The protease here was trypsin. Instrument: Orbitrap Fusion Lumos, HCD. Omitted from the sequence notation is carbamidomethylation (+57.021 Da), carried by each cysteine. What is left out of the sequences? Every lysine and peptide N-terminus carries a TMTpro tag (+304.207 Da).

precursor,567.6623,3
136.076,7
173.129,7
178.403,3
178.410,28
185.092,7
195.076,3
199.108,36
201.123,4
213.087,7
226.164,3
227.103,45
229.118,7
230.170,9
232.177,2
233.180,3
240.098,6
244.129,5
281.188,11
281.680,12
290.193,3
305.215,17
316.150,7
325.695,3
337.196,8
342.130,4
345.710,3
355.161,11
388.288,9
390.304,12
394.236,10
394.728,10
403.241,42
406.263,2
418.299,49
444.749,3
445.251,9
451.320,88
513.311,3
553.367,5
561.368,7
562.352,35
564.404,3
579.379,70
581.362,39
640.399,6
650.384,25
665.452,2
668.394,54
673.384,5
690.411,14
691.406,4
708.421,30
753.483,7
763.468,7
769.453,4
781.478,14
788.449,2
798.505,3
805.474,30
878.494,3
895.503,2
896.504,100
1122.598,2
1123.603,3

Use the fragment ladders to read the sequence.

With a charge of 3+, the precursor at m/z 567.6623 amounts to 1699.965 Da as a neutral molecule.

y series from the C-terminal end, starting value H2O + H+ (19.018):
y1 451.320: +432.302 = K(+304.21)
y2 579.379: +128.059 = Q
y3 708.421: +129.042 = E
y4 805.474: +97.053 = P
MH+ - last y ion: 895.50 = an unresolved gap

b series (read from the N-terminus; start 1.007, a proton):
b1 418.299: +417.292 = L/I with the terminal +304.21
b2 581.362: +163.063 = Y
b3 668.394: +87.032 = S
b4 781.478: +113.084 = L/I
b5 896.504: +115.026 = D
b7 1122.598: +226.094 = a gap that may be E + P (this step gives no order)
Last b ion to MH+ minus water: 560.36 = a gap that may be K(+304.21) + Q (this step gives no order)

The peptide LYSLDPEQK is the match, with a theoretical mass of 1699.964 Da. Note that the steps do not separate L from I.

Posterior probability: 0.99
Labelled peaks: [(451.320, "y1"), (226.164, "y1++"), (579.379, "y2"), (290.193, "y2++"), (708.421, "y3"), (805.474, "y4"), (403.241, "y4++"), (418.299, "b1"), (581.362, "b2"), (668.394, "b3"), (781.478, "b4"), (896.504, "b5"), (1122.598, "b7"), (561.368, "y2-H2O"), (562.352, "y2-NH3"), (281.680, "y2-NH3++"), (690.411, "y3-H2O"), (345.710, "y3-H2O++"), (788.449, "y4-NH3"), (394.236, "y4-H2O++"), (394.728, "y4-NH3++"), (650.384, "b3-H2O"), (763.468, "b4-H2O"), (878.494, "b5-H2O"), (390.304, "a1"), (553.367, "a2"), (640.399, "a3"), (753.483, "a4"), (173.129, "int SL-CO"), (185.092, "int DP-CO"), (199.108, "int PE-CO"), (201.123, "int SL"), (213.087, "int DP"), (227.103, "int PE"), (229.118, "int LD"), (316.150, "int SLD"), (342.130, "int DPE"), (355.161, "int PEQ"), (136.076, "immonium Y"), (305.215, "tag ion"), (1123.603, "b7 13C")]